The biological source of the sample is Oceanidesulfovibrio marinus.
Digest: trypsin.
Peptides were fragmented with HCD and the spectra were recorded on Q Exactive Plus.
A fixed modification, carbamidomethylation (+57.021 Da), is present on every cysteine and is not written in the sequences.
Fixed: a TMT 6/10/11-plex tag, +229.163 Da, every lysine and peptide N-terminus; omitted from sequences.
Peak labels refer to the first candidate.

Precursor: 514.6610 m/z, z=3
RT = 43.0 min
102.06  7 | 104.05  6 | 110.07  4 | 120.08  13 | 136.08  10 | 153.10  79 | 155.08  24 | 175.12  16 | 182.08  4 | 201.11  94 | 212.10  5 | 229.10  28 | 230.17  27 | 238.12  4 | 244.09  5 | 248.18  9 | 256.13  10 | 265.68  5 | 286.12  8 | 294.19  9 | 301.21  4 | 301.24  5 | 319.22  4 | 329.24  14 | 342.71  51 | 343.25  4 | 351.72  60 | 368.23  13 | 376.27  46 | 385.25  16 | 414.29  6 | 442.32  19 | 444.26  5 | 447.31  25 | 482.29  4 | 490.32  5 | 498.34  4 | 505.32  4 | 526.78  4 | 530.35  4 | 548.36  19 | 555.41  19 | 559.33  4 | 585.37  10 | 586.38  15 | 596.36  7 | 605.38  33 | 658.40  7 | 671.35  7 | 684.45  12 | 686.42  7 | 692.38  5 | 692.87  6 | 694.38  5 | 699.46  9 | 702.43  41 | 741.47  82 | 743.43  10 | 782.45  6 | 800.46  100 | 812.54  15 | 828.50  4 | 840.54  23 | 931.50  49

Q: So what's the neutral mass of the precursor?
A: Computed: 1540.961 Da. Method: (m/z − 1.00728) × 3.

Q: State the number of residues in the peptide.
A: The peptide has 11 residues.

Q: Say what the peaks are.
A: 102.06 -> Imm-E; 155.08 -> PG internal; 230.17 -> tag ion; 238.12 -> PGT-H2O internal; 256.13 -> PGT internal; 265.68 -> y3-H2O++; 294.19 -> y4-H2O++; 301.24 -> a1; 329.24 -> b1; 342.71 -> y5-H2O++; 351.72 -> y5++; 376.27 -> y1; 442.32 -> b2; 447.31 -> y2; 530.35 -> y3-H2O; 548.36 -> y3; 555.41 -> b3; 605.38 -> y4; 684.45 -> b4; 702.43 -> y5; 741.47 -> b5; 812.54 -> a6; 840.54 -> b6

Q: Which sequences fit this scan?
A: VLLEGVPGTAK
Chance of being right: 99%
Other contenders: none found

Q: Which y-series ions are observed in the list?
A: y1, y2, y3, y4 and y5.

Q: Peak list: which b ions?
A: b1, b2, b3, b4, b5 and b6.